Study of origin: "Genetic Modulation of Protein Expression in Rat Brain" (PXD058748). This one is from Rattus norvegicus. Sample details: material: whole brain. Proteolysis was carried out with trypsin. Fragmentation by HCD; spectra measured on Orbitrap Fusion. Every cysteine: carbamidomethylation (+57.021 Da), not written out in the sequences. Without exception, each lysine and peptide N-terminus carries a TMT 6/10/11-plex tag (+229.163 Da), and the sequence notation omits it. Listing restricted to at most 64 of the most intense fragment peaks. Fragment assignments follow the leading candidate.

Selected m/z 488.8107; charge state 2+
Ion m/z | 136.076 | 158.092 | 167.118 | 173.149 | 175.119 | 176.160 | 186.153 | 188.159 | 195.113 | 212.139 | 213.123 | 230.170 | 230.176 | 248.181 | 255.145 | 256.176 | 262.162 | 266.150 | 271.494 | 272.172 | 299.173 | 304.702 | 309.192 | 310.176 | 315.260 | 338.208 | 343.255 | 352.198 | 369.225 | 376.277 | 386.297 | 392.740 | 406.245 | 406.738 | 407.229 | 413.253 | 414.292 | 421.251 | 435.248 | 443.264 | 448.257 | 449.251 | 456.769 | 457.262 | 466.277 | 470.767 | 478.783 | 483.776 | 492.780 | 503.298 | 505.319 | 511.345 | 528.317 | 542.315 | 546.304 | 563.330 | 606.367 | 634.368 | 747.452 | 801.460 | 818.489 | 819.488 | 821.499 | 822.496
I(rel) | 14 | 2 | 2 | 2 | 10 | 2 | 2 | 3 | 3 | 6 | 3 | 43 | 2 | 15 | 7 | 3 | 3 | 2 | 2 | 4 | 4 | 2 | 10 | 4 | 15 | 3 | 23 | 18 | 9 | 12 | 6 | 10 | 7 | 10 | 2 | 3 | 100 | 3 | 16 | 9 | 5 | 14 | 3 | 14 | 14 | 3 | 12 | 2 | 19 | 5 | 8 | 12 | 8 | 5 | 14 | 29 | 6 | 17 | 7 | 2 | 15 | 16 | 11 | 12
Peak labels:
m/z 175.119: y1+ +R
m/z 272.172: y2+ +P
m/z 369.225: y3+ +P
m/z 466.277: y4+ +P
m/z 563.330: y5+ +P
m/z 634.368: y6+ +A
m/z 343.255: b1+ +L
m/z 414.292: b2+ +A
m/z 511.345: b3+ +P
m/z 158.092: y1-NH3+
m/z 255.145: y2-NH3+
m/z 352.198: y3-NH3+
m/z 449.251: y4-NH3+
m/z 546.304: y5-NH3+
m/z 315.260: a1+
m/z 386.297: a2+
m/z 167.118: int. PP-CO
m/z 195.113: int. PP
m/z 266.150: int. APP
m/z 230.170: tag ion
Shortlist:
  LAPPPPR (99%)
Modified residues: only the fixed ones; Monoisotopic mass: 975.6068 Da; Error: +0.0 ppm; Share of listed intensity explained: 53%; Bonds covered: 6 of 6; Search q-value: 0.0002; Protein's organism: Rattus norvegicus; Residues the ladder does not order: none